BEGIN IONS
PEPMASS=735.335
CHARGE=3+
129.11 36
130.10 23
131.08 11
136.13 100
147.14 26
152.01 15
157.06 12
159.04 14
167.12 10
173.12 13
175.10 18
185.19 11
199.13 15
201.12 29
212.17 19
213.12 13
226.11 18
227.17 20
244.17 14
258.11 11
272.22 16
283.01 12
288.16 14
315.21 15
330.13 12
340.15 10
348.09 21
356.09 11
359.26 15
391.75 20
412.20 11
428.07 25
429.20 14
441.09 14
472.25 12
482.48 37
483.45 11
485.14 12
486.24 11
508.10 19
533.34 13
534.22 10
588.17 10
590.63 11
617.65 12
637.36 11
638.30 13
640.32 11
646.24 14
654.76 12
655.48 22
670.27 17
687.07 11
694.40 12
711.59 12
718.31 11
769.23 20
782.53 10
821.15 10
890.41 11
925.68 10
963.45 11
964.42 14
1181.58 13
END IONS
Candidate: not identified
Observed mass: 2202.983 Da

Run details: Sample species: Mus musculus. What were the spectra measured on? Orbitrap Fusion Lumos. Fragment m/z values are accurate only to about 0.5.